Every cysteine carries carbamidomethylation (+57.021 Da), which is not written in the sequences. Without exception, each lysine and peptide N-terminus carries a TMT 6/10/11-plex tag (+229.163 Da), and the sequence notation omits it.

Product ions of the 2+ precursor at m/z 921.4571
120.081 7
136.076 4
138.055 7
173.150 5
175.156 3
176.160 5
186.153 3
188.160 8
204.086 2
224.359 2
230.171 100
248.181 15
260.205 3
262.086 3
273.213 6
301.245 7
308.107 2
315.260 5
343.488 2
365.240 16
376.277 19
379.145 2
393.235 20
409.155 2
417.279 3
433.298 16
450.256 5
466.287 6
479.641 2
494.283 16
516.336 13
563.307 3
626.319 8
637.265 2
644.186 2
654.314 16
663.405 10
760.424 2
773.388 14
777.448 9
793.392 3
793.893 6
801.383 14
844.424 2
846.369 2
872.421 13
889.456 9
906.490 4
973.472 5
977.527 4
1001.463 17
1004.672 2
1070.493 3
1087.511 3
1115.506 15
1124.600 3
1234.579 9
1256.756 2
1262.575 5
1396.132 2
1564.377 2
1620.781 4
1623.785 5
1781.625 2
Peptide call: YTCFAENFM[Oxidation]GK
Confidence: 99%
Formula: C77[13C]8H126N16[15N]2O23S2
Calculated monoisotopic mass: 1840.8894 Da
Explained intensity: 75%
Bond coverage: 10 of 10
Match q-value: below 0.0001
Protein match: Contactin-2 (Cntn2, Q61330)
Residues: 488-498
Taxon: Mus musculus
Observed mass: 1840.900 Da
Order not shown by the fragments: none
Annotated peaks:
120.081	Imm-F
136.076	Imm-Y
230.171	whole tag
365.240	a1
376.277	y1
379.145	int(CFA)
393.235	b1
409.155	int(TCF)
433.298	y2
466.287	a2
494.283	b2
516.336	y3-CH4SO
563.307	y3-NH3
626.319	a3
654.314	b3
663.405	y4-CH4SO
773.388	a4
777.448	y5-CH4SO
801.383	b4
844.424	a5
872.421	b5
889.456	precursor-CH4SO²⁺
906.490	y6-CH4SO
973.472	a6
977.527	y7-CH4SO
1001.463	b6
1087.511	a7
1115.506	b7
1124.600	y8-CH4SO
1234.579	a8
1262.575	b8

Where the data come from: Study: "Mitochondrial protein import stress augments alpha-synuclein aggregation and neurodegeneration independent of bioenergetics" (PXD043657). This sample is of Mus musculus origin. Mouse model of Parkinson disease expressing A53T alpha-synuclein was compared with the same model carrying a mild mitochondrial protein import clogger (Ant1 mutant). Detergent-insoluble fractions of spinal cord were analysed by TMT proteomics to find co-aggregating mitochondrial proteins. The sample: material: spinal cord, Triton X-100 insoluble fraction; extract: 0.5% Triton X-100 insoluble fraction. Digest: trypsin. Note that the instrument was Orbitrap Fusion Lumos.